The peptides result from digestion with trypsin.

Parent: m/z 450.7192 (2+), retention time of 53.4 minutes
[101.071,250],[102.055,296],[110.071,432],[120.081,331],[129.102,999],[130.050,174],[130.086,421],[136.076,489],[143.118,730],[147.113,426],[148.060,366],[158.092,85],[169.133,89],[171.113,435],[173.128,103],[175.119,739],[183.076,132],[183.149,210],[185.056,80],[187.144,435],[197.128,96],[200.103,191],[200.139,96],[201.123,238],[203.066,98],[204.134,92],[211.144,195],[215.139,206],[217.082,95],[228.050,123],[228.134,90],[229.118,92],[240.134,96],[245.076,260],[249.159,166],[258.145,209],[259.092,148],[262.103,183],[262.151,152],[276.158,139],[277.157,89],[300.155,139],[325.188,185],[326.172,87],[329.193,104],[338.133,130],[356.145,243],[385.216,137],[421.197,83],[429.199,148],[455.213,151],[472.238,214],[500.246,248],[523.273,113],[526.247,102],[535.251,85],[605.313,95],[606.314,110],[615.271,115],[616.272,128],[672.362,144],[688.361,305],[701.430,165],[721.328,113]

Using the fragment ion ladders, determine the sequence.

A precursor at m/z 450.7192 with charge 2+ means a neutral mass of 899.424 Da.

The y ladder begins at 19.018 (water plus a proton) and is read from the C-terminus:
y1 148.060: +129.042 = E
y2 262.103: +114.043 = N
y4 472.238: +210.135 = a gap that may be L/I + P (this step gives no order)
Mass difference, last y ion to MH+: 428.19 = a gap, left open

b series, N-terminal residue first, counted from a proton (1.007):
b2 171.113: +170.106 = a gap that may be A + V, or G + L/I (this step gives no order)
b3 300.155: +129.042 = E
b4 429.199: +129.044 = E
b5 526.247: +97.048 = P
Remainder from the last b ion to MH+ minus water: 356.17 = a gap, left open

b 526.247 plus y 262.103 differs from the neutral mass plus two protons by 113.09 = L/I

These steps get as far as [170.106]EEPLNE, leaving the gaps open. Leu and Ile weigh the same, so both are written L.

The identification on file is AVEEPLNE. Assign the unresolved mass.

- AV: calculated 170.106, observed 170.106
Calculated mass 899.424 Da; observed 899.424 Da.

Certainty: near certain, 99%
What each peak is:
102.055	immonium E
130.050	y1-H2O
143.118	a2
148.060	y1
171.113	b2
245.076	y2-NH3
262.103	y2
300.155	b3
325.188	int PLN
338.133	int EEP-H2O
356.145	int EEP
429.199	b4
455.213	y4-NH3
472.238	y4
526.247	b5